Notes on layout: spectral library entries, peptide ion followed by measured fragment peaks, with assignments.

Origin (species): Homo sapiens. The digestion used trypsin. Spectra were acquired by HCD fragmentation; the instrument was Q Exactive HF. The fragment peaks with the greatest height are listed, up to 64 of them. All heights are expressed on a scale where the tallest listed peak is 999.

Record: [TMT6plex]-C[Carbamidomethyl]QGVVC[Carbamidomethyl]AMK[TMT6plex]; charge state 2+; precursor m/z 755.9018
110.07 226
133.04 43 immonium C(cam)
138.05 121
159.14 66
173.15 147
175.12 98
176.17 86
177.15 56
186.15 152
188.16 42
188.17 96
209.45 95
209.46 133
222.16 45
230.17 999 whole tag
230.18 462
248.18 358
248.19 149
317.21 91
344.21 59
362.20 201 a1
376.28 321 y1
384.30 115
390.20 242 b1
392.22 43
407.23 47
416.28 44
455.33 139
471.33 91
486.93 43
487.27 67
487.60 56
490.26 89 a2
507.32 140 y2
518.26 130 b2
530.32 76
547.29 43 a3
575.28 308 b3
578.35 100 y3
585.36 51
597.84 44
598.34 60
642.38 116
646.35 247 a4
649.39 51
652.37 72
655.41 121
666.87 50
674.35 326 b4
677.39 49
723.91 181
738.38 177 y4
764.42 77
773.42 144 b5
792.42 150
837.45 150 y5
842.44 61
933.45 88 b6
993.54 128 y7
1004.49 81 b7
1104.57 45 y8-NH3
1281.63 42
1288.69 135
1356.67 361
Confidence: 99%

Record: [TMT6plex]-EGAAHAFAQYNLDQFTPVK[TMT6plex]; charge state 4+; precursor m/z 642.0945
110.07 423 immonium H
120.08 700 immonium F
133.06 48
136.08 313 immonium Y
169.13 135 internal-PV-CO
171.11 32
183.11 35
191.12 42 internal-AF-CO
197.13 36 internal-PV
200.10 53 internal-AQ
200.14 41 internal-NL-CO
219.11 72 internal-AF
228.13 34 internal-NL
229.12 32 internal-LD
230.17 212 whole tag
230.18 48
231.11 31 internal-FT-H2O
244.09 61 internal-DQ
247.11 45
249.12 38 internal-FT
275.10 42
278.11 77 internal-YN
286.70 165 y3++
334.19 136
346.18 37 internal-FTP
347.17 43 internal-FAQ
348.19 732 b5++
359.21 34 b1
360.16 33
369.71 44
376.28 681 y1
383.71 741 b6++
389.15 35
416.23 31 b2
443.24 145
457.24 406 b7++
459.28 38 a3
473.33 42
475.34 341 y2
485.33 47
487.27 151 b3
492.76 477 b8++
501.27 205
530.31 70 a4
542.79 74
556.79 522 b9++
558.31 571 b4
572.40 999 y3
624.32 64
629.42 44
638.32 101 b10++
667.37 91 a5
673.35 31
673.44 166 y4
681.34 37
695.34 108 b11++
695.37 247 b5
751.88 39 b12++
766.40 206 b6
809.40 46 b13++
820.51 39 y5
913.47 138 b7
984.51 98 b8
1112.57 44 b9
Confidence: 99%